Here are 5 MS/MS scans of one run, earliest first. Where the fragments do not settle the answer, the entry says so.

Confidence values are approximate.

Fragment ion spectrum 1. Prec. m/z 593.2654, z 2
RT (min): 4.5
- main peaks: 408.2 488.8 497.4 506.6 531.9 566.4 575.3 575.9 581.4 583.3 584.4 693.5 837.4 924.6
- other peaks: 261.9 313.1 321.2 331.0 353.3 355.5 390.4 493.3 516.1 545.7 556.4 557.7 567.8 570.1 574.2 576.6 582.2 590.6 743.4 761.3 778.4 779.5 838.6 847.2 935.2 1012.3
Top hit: SSSSGSVGESSSK
How sure: 0.95
Not ruled out: nothing close
Formula: C44H76N14O24; Bond coverage: 6 of 12; Neutral mass: 1184.516 Da
Matched peaks:
- 321.2: y3
- 331.0: b4-H2O
- 390.4: y4-H2O
- 408.2: y4
- 493.3: b6
- 497.4: y11-H2O++
- 506.6: y11++
- 574.2: b7-H2O
- 584.4: parent-H2O++
- 693.5: y7
- 778.4: b9
- 779.5: b9 isotope
- 837.4: y9
- 924.6: y10

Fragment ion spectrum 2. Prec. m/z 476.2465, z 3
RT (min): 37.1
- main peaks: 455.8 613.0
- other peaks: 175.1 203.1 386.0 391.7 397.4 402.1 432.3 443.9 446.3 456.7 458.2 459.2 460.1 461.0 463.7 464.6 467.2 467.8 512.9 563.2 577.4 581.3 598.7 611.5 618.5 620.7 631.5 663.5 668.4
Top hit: TTAENEFVM[Oxidation]LKK
How sure: 0.90
Not ruled out: nothing close
Formula: C62H103N15O21S; Bond coverage: 3 of 11; Neutral mass: 1425.718 Da
Matched peaks:
- 175.1: a2
- 203.1: b2
- 455.8: y7++
- 613.0: y10++
- 663.5: y11++

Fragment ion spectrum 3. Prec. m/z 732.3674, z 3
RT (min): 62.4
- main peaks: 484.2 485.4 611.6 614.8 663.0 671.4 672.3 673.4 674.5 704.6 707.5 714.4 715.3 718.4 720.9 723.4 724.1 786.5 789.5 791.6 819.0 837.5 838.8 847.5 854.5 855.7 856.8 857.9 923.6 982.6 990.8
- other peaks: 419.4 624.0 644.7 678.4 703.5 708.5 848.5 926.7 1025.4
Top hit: no confident match
Neutral mass: 2194.080 Da

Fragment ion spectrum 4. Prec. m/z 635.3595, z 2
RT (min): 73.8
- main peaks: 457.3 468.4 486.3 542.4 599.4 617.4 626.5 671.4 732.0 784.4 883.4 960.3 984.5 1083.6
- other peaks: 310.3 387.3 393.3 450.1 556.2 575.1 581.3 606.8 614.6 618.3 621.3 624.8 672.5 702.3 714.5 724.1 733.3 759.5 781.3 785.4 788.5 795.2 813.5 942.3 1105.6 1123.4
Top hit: SVVTVIDVFYK
How sure: 0.99
Not ruled out: nothing close
Formula: C61H96N12O17; Bond coverage: 9 of 10; Neutral mass: 1268.704 Da
Matched peaks:
- 310.3: y2
- 387.3: b4
- 457.3: y3
- 468.4: b5-H2O
- 486.3: b5
- 542.4: y9++
- 556.2: y4
- 581.3: b6-H2O
- 599.4: b6
- 626.5: parent-H2O++
- 671.4: y5
- 672.5: y5 isotope
- 714.5: b7
- 784.4: y6
- 813.5: b8
- 883.4: y7
- 960.3: b9
- 984.5: y8
- 1083.6: y9
- 1105.6: b10-H2O
- 1123.4: b10

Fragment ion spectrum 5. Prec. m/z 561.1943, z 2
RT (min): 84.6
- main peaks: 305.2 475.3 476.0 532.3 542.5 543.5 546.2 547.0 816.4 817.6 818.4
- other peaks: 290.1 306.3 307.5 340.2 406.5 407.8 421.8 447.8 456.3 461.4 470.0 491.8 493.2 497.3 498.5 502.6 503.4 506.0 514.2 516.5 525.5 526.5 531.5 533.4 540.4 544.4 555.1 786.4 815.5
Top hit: no confident match
Neutral mass: 1120.374 Da

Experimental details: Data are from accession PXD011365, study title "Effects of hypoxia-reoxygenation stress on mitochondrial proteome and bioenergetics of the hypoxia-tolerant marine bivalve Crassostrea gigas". The sample was sourced from Magallana gigas. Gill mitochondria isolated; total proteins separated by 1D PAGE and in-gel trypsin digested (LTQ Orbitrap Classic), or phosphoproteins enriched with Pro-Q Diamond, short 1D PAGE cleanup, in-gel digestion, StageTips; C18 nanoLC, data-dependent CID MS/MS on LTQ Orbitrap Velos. The sample: material: gill mitochondria. Proteins were cut into peptides with trypsin. Method used for fragmentation: CID. Fragment masses are of low resolution, good to about 0.5 m/z.